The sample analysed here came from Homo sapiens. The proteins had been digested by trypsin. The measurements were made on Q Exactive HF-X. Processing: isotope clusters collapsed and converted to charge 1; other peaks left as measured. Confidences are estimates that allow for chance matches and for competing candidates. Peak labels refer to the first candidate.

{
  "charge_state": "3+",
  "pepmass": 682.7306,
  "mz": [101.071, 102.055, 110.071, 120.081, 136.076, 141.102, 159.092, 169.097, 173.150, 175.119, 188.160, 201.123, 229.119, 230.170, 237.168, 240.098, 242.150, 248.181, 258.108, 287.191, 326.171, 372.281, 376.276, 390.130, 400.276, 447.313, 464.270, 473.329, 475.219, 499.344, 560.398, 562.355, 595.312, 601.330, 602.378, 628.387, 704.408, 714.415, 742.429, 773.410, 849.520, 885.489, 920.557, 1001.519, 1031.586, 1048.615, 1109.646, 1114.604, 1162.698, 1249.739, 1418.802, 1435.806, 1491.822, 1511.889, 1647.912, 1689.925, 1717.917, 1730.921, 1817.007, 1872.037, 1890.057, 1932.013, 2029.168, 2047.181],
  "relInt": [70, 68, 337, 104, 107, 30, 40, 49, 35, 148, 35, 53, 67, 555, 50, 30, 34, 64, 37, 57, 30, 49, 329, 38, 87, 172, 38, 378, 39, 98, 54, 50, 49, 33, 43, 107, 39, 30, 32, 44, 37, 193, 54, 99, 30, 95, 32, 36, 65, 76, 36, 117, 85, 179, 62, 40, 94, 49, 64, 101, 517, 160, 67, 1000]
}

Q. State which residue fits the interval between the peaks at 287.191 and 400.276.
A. The gap equals 113.085 and corresponds to leucine or isoleucine (L/I), which has a residue mass of 113.084.

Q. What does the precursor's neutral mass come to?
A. The expression (m/z − 1.00728) × 3 evaluates to 2045.170 Da.

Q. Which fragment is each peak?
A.
- y1, 175.12
- y5, 849.52
- y6, 920.56
- y7, 1048.62
- y10, 1418.80
- b1, 287.19
- b2, 400.28
- b3, 499.34
- b4, 628.39
- b6, 885.49
- y3-NH3, 602.38
- y7-NH3, 1031.59
- a2, 372.28
- imm. Q, 101.07
- imm. E, 102.06
- tag ion, 230.17

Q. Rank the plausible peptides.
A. [+229.1629]-GIVEQEIQAMVSK[+229.1629]R (confidence 99%)